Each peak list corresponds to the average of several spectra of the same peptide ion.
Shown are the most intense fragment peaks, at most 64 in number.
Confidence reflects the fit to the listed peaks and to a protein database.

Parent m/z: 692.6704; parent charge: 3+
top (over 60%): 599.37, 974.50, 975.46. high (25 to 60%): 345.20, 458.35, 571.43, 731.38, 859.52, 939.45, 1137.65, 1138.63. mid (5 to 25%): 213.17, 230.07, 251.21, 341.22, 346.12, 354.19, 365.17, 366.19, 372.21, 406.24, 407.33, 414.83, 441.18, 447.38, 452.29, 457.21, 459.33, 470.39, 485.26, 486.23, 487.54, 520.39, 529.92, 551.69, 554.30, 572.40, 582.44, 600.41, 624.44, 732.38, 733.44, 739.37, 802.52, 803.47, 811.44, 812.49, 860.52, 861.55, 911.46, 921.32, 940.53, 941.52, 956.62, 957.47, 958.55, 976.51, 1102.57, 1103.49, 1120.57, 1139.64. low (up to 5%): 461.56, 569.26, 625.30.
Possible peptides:
1. FSHLNPDQYN[Deamidated]GAC[Carbamidomethyl]LLGLR - 0.99
Modifications: deamidation on N10 and carbamidomethylation on C13
Molecular formula: C91H138N26O28S
Share of listed intensity explained: 77%
Order taken from the database: F1-H3, P6-D7, G16-R18
Annotation: y3 (345.20) | b3-H2O (354.19) | b3 (372.21) | b7^2 (406.24) | y4 (458.35) | y4 M+1 (459.33) | b8^2 (470.39) | b4 (485.26) | b4 M+1 (486.23) | b9^2 (551.69) | y10^2 (569.26) | y5 (571.43) | y5 M+1 (572.40) | b5 (599.37) | b5 M+1 (600.41) | y6 (731.38) | y6 M+1 (732.38) | y13^2 (739.37) | y7 (802.52) | y7 M+1 (803.47) | b7 (811.44) | b7 M+1 (812.49) | y8 (859.52) | y8 M+1 (860.52) | a8 (911.46) | b8 (939.45) | b8 M+1 (940.53) | y9 (974.50) | y9 M+1 (975.46) | b9 (1102.57) | y10-NH3 (1120.57) | y10 (1137.65) | y10 M+1 (1138.63)

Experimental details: Organism: Escherichia coli. Fragmentation: HCD. Fragment masses are of low resolution, good to about 0.5 m/z.